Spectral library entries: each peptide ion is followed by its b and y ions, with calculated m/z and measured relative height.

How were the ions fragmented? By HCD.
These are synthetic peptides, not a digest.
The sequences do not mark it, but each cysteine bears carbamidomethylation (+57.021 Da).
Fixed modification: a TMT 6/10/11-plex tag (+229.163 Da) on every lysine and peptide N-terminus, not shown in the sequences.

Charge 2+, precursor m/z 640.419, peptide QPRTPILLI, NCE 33
peak_mz=132.102, intensity=30, assignment=y1
peak_mz=245.186, intensity=210, assignment=y2
peak_mz=356.719, intensity=40, assignment=b4++
peak_mz=358.229, intensity=270, assignment=b1
peak_mz=405.245, intensity=10, assignment=b5++
peak_mz=461.787, intensity=170, assignment=b6++
peak_mz=518.329, intensity=639, assignment=b7++
peak_mz=568.407, intensity=20, assignment=y5
peak_mz=574.871, intensity=999, assignment=b8++
peak_mz=611.383, intensity=20, assignment=b3
peak_mz=712.430, intensity=20, assignment=b4
peak_mz=922.608, intensity=260, assignment=y8
peak_mz=1035.651, intensity=150, assignment=b7
peak_mz=1148.735, intensity=20, assignment=b8

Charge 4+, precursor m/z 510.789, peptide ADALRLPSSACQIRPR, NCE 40
peak_mz=175.119, intensity=538, assignment=y1
peak_mz=271.182, intensity=46, assignment=y4++
peak_mz=272.172, intensity=369, assignment=y2
peak_mz=301.207, intensity=61, assignment=b1
peak_mz=378.732, intensity=446, assignment=b5++
peak_mz=391.205, intensity=31, assignment=y10+++
peak_mz=415.227, intensity=61, assignment=y6++
peak_mz=416.234, intensity=630, assignment=b2
peak_mz=428.273, intensity=46, assignment=y3
peak_mz=435.274, intensity=169, assignment=b6++
peak_mz=483.800, intensity=31, assignment=b7++
peak_mz=487.271, intensity=522, assignment=b3
peak_mz=494.261, intensity=108, assignment=y8++
peak_mz=527.316, intensity=169, assignment=b8++
peak_mz=537.777, intensity=246, assignment=y9++
peak_mz=542.307, intensity=538, assignment=y14+++
peak_mz=570.832, intensity=400, assignment=b9++
peak_mz=586.304, intensity=999, assignment=y10++
peak_mz=600.355, intensity=292, assignment=b4
peak_mz=606.351, intensity=323, assignment=b10++
peak_mz=642.846, intensity=246, assignment=y11++
peak_mz=686.366, intensity=169, assignment=b11++
peak_mz=750.396, intensity=92, assignment=b12++

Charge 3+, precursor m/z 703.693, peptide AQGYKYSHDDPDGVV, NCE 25
peak_mz=217.155, intensity=33, assignment=y2
peak_mz=486.256, intensity=366, assignment=y5
peak_mz=503.808, intensity=67, assignment=b5++
peak_mz=585.340, intensity=67, assignment=b6++
peak_mz=601.283, intensity=67, assignment=y6
peak_mz=628.856, intensity=100, assignment=b7++
peak_mz=697.385, intensity=233, assignment=b8++
peak_mz=754.899, intensity=266, assignment=b9++
peak_mz=812.396, intensity=999, assignment=y12++
peak_mz=918.452, intensity=67, assignment=b12++
peak_mz=946.963, intensity=166, assignment=b13++
peak_mz=996.497, intensity=100, assignment=b14++

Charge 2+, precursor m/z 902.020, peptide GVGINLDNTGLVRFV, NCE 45
peak_mz=265.155, intensity=190, assignment=y2
peak_mz=287.192, intensity=999, assignment=b1
peak_mz=386.260, intensity=559, assignment=b2
peak_mz=421.256, intensity=160, assignment=y3
peak_mz=443.282, intensity=909, assignment=b3
peak_mz=520.324, intensity=40, assignment=y4
peak_mz=556.366, intensity=440, assignment=b4
peak_mz=624.341, intensity=30, assignment=y11++
peak_mz=633.408, intensity=40, assignment=y5
peak_mz=670.409, intensity=789, assignment=b5
peak_mz=690.430, intensity=100, assignment=y6
peak_mz=783.493, intensity=160, assignment=b6
peak_mz=791.477, intensity=50, assignment=y7
peak_mz=898.520, intensity=360, assignment=b7
peak_mz=905.520, intensity=500, assignment=y8
peak_mz=1012.562, intensity=90, assignment=b8
peak_mz=1020.547, intensity=50, assignment=y9
peak_mz=1170.632, intensity=90, assignment=b10
peak_mz=1247.674, intensity=40, assignment=y11

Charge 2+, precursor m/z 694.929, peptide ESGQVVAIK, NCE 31
peak_mz=359.213, intensity=410, assignment=b1
peak_mz=376.276, intensity=999, assignment=y1
peak_mz=489.360, intensity=260, assignment=y2
peak_mz=560.397, intensity=490, assignment=y3
peak_mz=631.325, intensity=160, assignment=b4
peak_mz=659.465, intensity=440, assignment=y4
peak_mz=730.393, intensity=679, assignment=b5
peak_mz=758.534, intensity=160, assignment=y5
peak_mz=829.462, intensity=480, assignment=b6
peak_mz=900.499, intensity=170, assignment=b7
peak_mz=943.614, intensity=150, assignment=y7
peak_mz=1013.583, intensity=460, assignment=b8
peak_mz=1030.646, intensity=380, assignment=y8